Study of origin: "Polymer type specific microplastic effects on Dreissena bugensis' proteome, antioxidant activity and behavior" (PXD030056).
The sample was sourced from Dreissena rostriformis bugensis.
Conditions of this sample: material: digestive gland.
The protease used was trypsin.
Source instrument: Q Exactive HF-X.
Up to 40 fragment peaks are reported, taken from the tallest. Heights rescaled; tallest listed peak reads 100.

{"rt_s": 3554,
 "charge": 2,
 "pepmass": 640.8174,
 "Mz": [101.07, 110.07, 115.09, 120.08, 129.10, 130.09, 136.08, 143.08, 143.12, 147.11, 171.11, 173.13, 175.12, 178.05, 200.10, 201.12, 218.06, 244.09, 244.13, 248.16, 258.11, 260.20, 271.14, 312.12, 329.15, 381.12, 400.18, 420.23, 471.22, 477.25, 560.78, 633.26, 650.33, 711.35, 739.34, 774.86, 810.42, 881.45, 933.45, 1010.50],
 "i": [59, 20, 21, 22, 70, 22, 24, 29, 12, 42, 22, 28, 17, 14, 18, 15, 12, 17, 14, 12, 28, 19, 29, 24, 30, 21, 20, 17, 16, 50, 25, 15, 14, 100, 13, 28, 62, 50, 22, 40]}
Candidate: AAQEAVAYGC[+57.0215]IK (confidence 99%)
Formula: C55H89N15O18S
Theoretical neutral mass: 1279.6231 Da
Precursor mass error: -2.2 ppm
Share of listed intensity explained: 75%
Bonds covered: 9 of 11
Source protein: arginine--tRNA ligase (DPMN_108006, A0A9D4QKG4)
Order not fixed by the main ion series: A7-Y8
Fragment annotation: 101.07 (Q immonium); 115.09 (a2); 129.10 (y1-H2O); 130.09 (y1-NH3); 136.08 (Y immonium); 143.08 (b2); 143.12 (AV-CO internal); 147.11 (y1); 171.11 (AV internal); 200.10 (AQ internal); 218.06 (GC[+57.0215] internal); 258.11 (QE internal); 260.20 (y2); 271.14 (b3); 329.15 (AQE internal); 381.12 (YGC[+57.0215] internal); 400.18 (b4); 420.23 (y3); 471.22 (b5); 477.25 (y4); 560.78 (y10-H2O²⁺); 711.35 (y6); 810.42 (y7); 881.45 (y8); 1010.50 (y9)